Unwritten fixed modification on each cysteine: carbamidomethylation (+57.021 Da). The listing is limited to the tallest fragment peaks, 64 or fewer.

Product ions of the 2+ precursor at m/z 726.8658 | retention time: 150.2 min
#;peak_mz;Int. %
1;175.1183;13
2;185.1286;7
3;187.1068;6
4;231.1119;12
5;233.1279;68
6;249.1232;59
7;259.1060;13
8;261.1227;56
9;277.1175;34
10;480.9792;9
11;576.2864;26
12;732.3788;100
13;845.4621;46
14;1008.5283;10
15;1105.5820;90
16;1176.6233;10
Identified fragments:
* 175.1183 = y1
* 233.1279 = int PY-CO
* 249.1232 = a2
* 259.1060 = b2-H2O
* 261.1227 = int PY
* 277.1175 = b2
* 576.2864 = y4
* 732.3788 = y6
* 845.4621 = y7
* 1008.5283 = y8
* 1105.5820 = y9
* 1176.6233 = y10
Candidate: EFAPYIGVTWNR
Reliability: 99%
Formula: C69H97N17O18 | Monoisotopic mass: 1451.7197 Da | Matched intensity: 94% | Bond coverage: 7 of 11 | Source protein: Copper resistance protein B (pcoB, Q9I251) | Species: Pseudomonas aeruginosa | Precursor neutral mass: 1451.717 Da

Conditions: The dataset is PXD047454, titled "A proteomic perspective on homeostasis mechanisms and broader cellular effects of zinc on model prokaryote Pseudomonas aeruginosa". The sample analysed here came from Pseudomonas aeruginosa PAO1. The sample: material: cells; medium: M9 minimal medium; time: 16 h (mid-log phase). Enzymatic digestion was performed using trypsin. The experiment used Q Exactive as its mass spectrometer.